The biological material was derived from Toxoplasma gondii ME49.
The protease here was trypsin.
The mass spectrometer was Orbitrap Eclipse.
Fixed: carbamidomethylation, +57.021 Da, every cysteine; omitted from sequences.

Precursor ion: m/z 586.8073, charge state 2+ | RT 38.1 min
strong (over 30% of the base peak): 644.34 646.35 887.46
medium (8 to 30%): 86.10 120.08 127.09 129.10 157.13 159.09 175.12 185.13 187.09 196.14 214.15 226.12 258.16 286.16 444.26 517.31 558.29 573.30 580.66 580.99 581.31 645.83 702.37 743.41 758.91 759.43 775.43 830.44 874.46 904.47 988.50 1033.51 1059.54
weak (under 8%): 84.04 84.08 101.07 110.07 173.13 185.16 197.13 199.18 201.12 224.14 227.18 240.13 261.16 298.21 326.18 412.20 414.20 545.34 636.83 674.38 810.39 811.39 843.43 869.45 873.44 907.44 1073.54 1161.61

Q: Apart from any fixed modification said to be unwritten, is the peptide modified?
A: No modifications to list.

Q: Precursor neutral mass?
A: Evaluating 2 × (m/z − 1.00728) gives 1171.600 Da.

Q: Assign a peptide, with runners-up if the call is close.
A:
  VWGSVAETPAR, probability 0.99

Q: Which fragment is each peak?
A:
- y1, 175.12
- y4, 444.26
- y5, 573.30
- y6, 644.34
- y7, 743.41
- y8, 830.44
- y9, 887.46
- y10, 1073.54
- b2, 286.16
- y3-NH3, 326.18
- y9-H2O, 869.45
- b4-H2O, 412.20
- a2, 258.16
- Imm-E-H2O, 84.04
- Imm-W, 159.09